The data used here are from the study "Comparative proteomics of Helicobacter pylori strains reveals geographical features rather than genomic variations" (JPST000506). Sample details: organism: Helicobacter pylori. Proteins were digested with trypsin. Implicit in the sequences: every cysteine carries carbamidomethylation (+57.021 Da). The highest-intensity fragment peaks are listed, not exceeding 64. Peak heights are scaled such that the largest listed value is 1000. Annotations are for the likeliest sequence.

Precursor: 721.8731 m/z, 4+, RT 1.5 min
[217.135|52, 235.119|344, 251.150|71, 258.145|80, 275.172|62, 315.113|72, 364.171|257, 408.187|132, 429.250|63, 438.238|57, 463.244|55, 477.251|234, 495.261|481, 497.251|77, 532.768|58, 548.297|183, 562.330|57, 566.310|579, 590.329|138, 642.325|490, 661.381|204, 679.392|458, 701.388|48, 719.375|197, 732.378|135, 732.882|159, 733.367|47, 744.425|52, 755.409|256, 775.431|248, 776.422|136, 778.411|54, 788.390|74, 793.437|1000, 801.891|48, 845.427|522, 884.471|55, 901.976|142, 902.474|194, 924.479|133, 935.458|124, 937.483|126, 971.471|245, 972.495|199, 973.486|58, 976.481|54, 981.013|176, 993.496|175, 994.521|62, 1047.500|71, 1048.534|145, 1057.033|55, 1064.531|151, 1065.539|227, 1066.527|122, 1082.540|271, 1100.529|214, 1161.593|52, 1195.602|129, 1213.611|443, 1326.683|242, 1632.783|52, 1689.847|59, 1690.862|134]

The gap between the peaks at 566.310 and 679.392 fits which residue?
The separation is 113.082, consistent with leucine or isoleucine (L/I) at residue mass 113.084.

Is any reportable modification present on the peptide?
No modifications to list.

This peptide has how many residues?
Its length is 25 residues.

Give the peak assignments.
793.437: b7; 566.310: b5; 845.427: y14^2; 642.325: y5; 495.261: y4; 679.392: b6; 1213.611: y10; 235.119: b2; 1082.540: b10; 755.409: y6; 775.431: b7-H2O; 971.471: y8; 1326.683: y11; 1065.539: b19^2; 1100.529: y9; 661.381: b6-H2O; 972.495: y17-NH3^2; 719.375: int PEHLLE; 902.474: y15^2 iso1; 548.297: b5-H2O; 981.013: y17^2; 993.496: b9-H2O; 732.882: y12^2 iso1; 1064.531: b10-H2O; 901.976: y15^2; 590.329: int PEHLL; 732.378: y12^2; 924.479: b8; 1195.602: b21^2; 937.483: y16^2; 258.145: y2-NH3; 497.251: b9-H2O^2; 788.390: y13-NH3^2; 251.150: int HL; 429.250: int PFIA; 275.172: y2; 1689.847: y14; 532.768: b10-H2O^2; 438.238: y3; 884.471: b16-NH3^2; 1057.033: b19-NH3^2

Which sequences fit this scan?
HPFIAINMSAIPEHLLESELFGYQK
Assignment confidence: 0.99

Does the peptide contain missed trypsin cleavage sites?
No site was missed.

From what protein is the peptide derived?
Transcriptional regulatory protein FlgR (flgR, O25408, Helicobacter pylori), residues 186 to 210.

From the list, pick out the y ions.
y2, y3, y4, y5, y6, y8, y9, y10, y11, y12, y14, y15, y16 and y17.

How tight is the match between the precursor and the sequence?
The theoretical value, m/z 721.8730, yields a relative error of +0.1 ppm.